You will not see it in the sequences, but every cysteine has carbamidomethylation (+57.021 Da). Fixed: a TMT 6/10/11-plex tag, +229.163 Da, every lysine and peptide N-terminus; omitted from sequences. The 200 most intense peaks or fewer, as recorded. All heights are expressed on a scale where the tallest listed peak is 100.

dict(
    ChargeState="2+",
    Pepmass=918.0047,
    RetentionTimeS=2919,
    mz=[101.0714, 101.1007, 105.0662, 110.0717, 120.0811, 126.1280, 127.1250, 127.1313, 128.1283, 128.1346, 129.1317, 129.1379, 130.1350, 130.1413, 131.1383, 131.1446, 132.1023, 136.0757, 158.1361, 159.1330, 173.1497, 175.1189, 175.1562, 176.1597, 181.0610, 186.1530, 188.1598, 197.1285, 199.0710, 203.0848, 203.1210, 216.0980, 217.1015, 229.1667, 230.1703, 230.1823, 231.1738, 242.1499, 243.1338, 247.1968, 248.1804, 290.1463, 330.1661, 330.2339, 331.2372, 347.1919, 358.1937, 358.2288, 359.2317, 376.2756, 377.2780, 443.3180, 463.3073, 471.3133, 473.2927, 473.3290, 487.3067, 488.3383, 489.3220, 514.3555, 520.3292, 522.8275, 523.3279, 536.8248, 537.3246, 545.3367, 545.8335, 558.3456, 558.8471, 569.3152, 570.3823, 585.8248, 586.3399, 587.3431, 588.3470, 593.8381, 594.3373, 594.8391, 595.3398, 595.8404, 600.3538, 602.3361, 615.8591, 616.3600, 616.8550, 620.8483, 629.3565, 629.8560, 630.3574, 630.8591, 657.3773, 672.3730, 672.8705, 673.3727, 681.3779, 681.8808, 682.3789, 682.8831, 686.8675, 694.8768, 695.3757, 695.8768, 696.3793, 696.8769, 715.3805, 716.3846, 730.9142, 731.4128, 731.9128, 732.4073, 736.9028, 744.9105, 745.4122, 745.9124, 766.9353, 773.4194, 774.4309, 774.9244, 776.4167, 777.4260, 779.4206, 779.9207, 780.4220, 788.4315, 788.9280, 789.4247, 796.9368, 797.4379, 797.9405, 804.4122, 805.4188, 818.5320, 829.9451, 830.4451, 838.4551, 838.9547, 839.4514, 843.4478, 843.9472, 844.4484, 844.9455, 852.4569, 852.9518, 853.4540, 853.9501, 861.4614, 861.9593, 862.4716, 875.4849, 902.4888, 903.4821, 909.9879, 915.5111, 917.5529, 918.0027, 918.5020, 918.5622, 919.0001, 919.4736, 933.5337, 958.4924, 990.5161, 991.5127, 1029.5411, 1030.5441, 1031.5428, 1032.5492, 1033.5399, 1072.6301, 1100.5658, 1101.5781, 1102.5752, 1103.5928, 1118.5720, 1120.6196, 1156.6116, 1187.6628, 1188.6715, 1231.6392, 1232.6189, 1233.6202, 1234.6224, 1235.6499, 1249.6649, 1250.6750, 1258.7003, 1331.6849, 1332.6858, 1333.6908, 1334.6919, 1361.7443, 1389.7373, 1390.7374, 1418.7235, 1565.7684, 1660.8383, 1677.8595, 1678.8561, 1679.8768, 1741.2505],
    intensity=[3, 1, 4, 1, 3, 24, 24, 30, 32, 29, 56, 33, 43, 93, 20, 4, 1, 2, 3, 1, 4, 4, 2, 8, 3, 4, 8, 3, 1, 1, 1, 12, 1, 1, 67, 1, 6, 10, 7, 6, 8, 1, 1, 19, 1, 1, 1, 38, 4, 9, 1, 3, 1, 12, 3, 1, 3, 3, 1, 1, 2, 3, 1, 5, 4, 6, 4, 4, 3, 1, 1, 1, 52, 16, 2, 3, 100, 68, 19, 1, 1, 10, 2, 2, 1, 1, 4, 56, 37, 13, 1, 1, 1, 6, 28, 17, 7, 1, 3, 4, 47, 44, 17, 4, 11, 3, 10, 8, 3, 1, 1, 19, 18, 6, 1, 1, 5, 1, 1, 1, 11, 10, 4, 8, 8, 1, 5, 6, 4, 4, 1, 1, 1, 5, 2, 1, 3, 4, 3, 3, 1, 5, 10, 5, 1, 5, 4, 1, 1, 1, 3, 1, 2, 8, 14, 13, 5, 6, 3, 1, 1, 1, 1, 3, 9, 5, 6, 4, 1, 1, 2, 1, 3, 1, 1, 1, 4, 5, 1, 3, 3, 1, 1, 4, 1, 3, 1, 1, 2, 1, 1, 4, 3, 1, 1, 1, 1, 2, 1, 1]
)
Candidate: QLDEKDAMVSQL, probability 0.99
Modified residues: only the fixed ones
Formula: C73[13C]8H137N17[15N]2O26S
Theoretical neutral mass: 1833.9912 Da
Precursor mass error: +2.0 ppm
Share of listed intensity explained: 78%
Bond coverage: 10 of 11
Protein match: Myosin-4 (Myh4, Q5SX39)
Residues: 1294-1305
Taxon: Mus musculus
Measured neutral mass: 1833.995 Da
Termini: one end was not made by the enzyme
What each peak is: 132.1023 [y1], 347.1919 [y3], 1120.6196 [y8], 1249.6649 [y9], 358.2288 [b1], 471.3133 [b2], 586.3399 [b3], 715.3805 [b4], 1187.6628 [b6], 594.3373 [b6++], 1258.7003 [b7], 629.8560 [b7++], 1389.7373 [b8], 695.3757 [b8++], 744.9105 [b9++], 788.4315 [b10++], 852.4569 [b11++], 242.1499 [y2-H2O], 243.1338 [y2-NH3], 330.1661 [y3-NH3], 1103.5928 [y8-NH3], 569.3152 [b3-NH3], 585.8248 [b6-NH3++], 620.8483 [b7-H2O++], 686.8675 [b8-NH3++], 779.4206 [b10-H2O++], 843.4478 [b11-H2O++], 330.2339 [a1], 443.3180 [a2], 558.3456 [a3], 1361.7443 [a8], 918.0027 [parent++], 203.0848 [int AM], 216.0980 [int SQ], 473.2927 [int KD], 487.3067 [int EK], 602.3361 [int DEK], 673.3727 [int EKDA], 101.0714 [Q immonium], 230.1703 [tag ion], 126.1280 [tag reporter], 127.1250 [tag reporter], 127.1313 [tag reporter], 128.1283 [tag reporter], 128.1346 [tag reporter], 129.1317 [tag reporter], 129.1379 [tag reporter], 130.1350 [tag reporter], 130.1413 [tag reporter], 131.1383 [tag reporter], 131.1446 [tag reporter], 217.1015 [int SQ isotope], 231.1738 [tag ion isotope], 331.2372 [a1 isotope], 359.2317 [b1 isotope], 587.3431 [b3 isotope], 588.3470 [b3 2nd isotope], 594.8391 [b6++ isotope], 595.3398 [b6++ 2nd isotope], 595.8404 [b6++ 3rd isotope], 630.3574 [b7++ isotope], 630.8591 [b7++ 2nd isotope], 695.8768 [b8++ isotope], 696.3793 [b8++ 2nd isotope], 696.8769 [b8++ 3rd isotope], 716.3846 [b4 isotope], 745.4122 [b9++ isotope], 745.9124 [b9++ 2nd isotope], 779.9207 [b10-H2O++ isotope], 780.4220 [b10-H2O++ 2nd isotope], 788.9280 [b10++ isotope], 789.4247 [b10++ 2nd isotope], 843.9472 [b11-H2O++ isotope], 844.4484 [b11-H2O++ 2nd isotope], 844.9455 [b11-H2O++ 3rd isotope], 852.9518 [b11++ isotope], 853.4540 [b11++ 2nd isotope], 853.9501 [b11++ 3rd isotope], 918.5020 [parent++ isotope], 919.0001 [parent++ 2nd isotope], 1188.6715 [b6 isotope], 1250.6750 [y9 isotope], 1390.7374 [b8 isotope]

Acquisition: The biological source of the sample is Mus musculus. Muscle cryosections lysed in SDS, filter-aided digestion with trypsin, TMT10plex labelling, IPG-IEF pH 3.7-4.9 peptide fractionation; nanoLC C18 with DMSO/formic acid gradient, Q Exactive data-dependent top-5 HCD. The protease used was trypsin. Acquisition details: instrument Q Exactive, fragmentation HCD.